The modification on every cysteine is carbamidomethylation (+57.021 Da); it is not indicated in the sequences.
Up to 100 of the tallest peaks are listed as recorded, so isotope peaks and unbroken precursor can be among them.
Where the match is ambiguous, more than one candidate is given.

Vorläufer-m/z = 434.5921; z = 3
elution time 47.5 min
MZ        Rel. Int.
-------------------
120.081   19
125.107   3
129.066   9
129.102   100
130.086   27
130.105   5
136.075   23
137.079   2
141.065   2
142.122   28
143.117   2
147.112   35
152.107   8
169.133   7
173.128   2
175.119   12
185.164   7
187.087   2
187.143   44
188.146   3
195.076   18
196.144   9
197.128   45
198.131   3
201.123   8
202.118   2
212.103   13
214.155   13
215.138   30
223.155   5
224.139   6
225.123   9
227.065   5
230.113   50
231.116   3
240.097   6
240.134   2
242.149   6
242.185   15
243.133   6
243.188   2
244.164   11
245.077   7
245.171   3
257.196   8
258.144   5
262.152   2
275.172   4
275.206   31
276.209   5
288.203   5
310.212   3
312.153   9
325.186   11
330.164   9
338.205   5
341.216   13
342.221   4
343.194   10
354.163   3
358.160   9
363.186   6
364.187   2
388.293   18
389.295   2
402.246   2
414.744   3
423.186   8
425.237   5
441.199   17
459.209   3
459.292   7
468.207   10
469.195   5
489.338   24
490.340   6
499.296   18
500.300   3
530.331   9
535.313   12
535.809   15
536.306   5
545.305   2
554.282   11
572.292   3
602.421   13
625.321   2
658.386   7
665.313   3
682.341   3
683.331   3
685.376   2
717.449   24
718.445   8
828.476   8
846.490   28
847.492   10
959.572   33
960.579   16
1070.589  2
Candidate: ITQLEDLTLKK
Estimated confidence: confident, 99%
Alternative assignments: none close
PTMs: none | Theoretical neutral mass: 1300.7602 Da | Explained intensity: 66% | Precursor neutral mass: 1300.754 Da | Stretches of unproven order: I1-T2
Peak annotations: 129.10 [y1-H2O], 130.09 [y1-NH3], 130.11 [y1-H2O M+1], 147.11 [y1], 187.14 [a2], 188.15 [a2 M+1], 197.13 [b2-H2O], 198.13 [b2-H2O M+1], 202.12 [int TQ-CO], 212.10 [int TQ-H2O], 214.16 [int QL-CO], 215.14 [b2], 225.12 [int LE-H2O], 227.07 [int ED-H2O], 230.11 [int TQ], 231.12 [int TQ M+1], 242.15 [int QL], 242.19 [int LK], 243.13 [int LE], 243.19 [int LK M+1], 245.08 [int ED], 245.17 [y4(2+)], 257.20 [y2-H2O], 275.21 [y2], 276.21 [y2 M+1], 312.15 [int DLT-H2O], 325.19 [b3-H2O], 330.16 [int DLT], 343.19 [b3], 358.16 [int LED], 388.29 [y3], 389.30 [y3 M+1], 414.74 [y7-H2O(2+)], 459.21 [int EDLT], 489.34 [y4], 490.34 [y4 M+1], 535.31 [y9-H2O(2+)], 535.81 [y9-NH3(2+)], 602.42 [y5], 682.34 [b6-H2O], 717.45 [y6], 828.48 [y7-H2O], 846.49 [y7], 847.49 [y7 M+1], 959.57 [y8], 960.58 [y8 M+1]

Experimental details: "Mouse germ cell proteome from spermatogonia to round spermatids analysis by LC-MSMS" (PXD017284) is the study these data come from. Organism(s): Mus musculus. Sample conditions: material: male germ cells; fraction: fraction 3. Digestion of the proteins employed trypsin. The measurements used Q Exactive HF as the mass spectrometer and HCD for fragmentation.